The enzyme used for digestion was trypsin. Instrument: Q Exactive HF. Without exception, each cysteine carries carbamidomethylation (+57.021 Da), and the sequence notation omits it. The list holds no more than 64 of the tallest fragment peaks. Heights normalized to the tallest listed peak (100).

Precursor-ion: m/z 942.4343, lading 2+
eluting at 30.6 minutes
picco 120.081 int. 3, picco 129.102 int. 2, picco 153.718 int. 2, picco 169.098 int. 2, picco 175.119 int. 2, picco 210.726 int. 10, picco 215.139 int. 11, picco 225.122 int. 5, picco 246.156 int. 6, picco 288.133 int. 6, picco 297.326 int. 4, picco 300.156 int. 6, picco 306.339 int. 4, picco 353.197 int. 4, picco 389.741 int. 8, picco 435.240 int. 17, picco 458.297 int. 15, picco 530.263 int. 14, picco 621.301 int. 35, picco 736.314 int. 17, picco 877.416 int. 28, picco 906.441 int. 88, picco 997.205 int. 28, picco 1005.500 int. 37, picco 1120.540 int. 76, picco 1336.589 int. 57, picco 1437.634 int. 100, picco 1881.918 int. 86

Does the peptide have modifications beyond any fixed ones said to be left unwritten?
No modifications to list.

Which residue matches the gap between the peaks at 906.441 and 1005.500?
The gap comes to 99.059. The residue that fits is valine (V), residue mass 99.068.

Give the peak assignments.
435.24 (y3+ +KCK), 621.30 (y5+ +AD), 906.44 (y8+ +GLD), 1005.50 (y9+ +V), 1120.54 (y10+ +D), 1336.59 (y12+ +SE), 1437.63 (y13+ +T), 300.16 (b3+ +EIG), 129.10 (y1-H2O+), 225.12 (b2-H2O+), 530.26 (b5-H2O+), 215.14 (a2+), 120.08 (immonium F)

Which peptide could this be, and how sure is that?
- EIGFTSEDVGLDADKCK: 99%

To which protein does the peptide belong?
S-adenosylmethionine synthase (METM, A8HYU5), residues 78 to 94.

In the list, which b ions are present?
b3.